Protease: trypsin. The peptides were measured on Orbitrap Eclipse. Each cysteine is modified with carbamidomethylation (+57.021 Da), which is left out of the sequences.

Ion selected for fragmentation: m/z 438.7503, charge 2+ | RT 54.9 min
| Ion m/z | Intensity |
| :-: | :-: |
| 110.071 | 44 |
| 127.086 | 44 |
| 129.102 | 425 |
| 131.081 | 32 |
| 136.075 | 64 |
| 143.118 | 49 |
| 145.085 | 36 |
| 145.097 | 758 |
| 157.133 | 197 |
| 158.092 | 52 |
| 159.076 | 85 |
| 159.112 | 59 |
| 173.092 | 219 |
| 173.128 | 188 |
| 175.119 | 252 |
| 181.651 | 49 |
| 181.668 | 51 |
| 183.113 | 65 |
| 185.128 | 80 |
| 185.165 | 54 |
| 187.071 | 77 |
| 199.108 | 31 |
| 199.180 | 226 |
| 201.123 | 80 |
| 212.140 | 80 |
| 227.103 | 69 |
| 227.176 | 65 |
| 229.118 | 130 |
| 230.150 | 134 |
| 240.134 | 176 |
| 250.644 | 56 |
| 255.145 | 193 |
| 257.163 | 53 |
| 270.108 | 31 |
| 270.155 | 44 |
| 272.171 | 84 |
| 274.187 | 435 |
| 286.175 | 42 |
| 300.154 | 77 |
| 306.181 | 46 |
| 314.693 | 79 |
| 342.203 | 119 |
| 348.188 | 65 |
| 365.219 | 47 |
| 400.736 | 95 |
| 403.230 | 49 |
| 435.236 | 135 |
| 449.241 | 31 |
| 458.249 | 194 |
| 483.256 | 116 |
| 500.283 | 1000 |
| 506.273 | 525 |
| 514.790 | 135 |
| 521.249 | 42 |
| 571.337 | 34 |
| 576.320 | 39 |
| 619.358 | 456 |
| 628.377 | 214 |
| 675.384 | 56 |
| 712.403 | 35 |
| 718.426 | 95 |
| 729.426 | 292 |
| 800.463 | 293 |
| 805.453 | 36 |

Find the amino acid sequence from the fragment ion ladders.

For precursor m/z 438.7503 and charge 2+: neutral mass 875.486 Da.

y ladder, read from the C-terminal end, beginning with water plus a proton (19.018):
y1 175.119: +156.101 = R
y2 272.171: +97.052 = P
y3 435.236: +163.065 = Y
y4 506.273: +71.037 = A
y5 619.358: +113.085 = L/I
y6 718.426: +99.068 = V
y7 805.453: +87.027 = S
Last y -> MH+ (whole peptide): 71.04 = A

Sequence matched: ASVLAYPR (theoretical mass 875.487 Da). The masses do not tell L from I, so that choice is not read from the ladders.

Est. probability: 0.99
Peak assignments: 131.081 a2, 136.075 imm. Y, 158.092 y1-NH3, 159.076 b2, 175.119 y1, 230.150 a3, 240.134 b3-H2O, 255.145 y2-NH3, 272.171 y2, 348.188 internal LAY, 403.230 y7^2, 435.236 y3, 506.273 y4, 619.358 y5, 718.426 y6, 805.453 y7
Further peaks fit a co-eluting peptide: TAILDATKPEVR (3+), giving 173.092 b2, 274.187 y2, 286.175 b3, 500.283 y4, 628.377 y5, 729.426 y6, 800.463 y7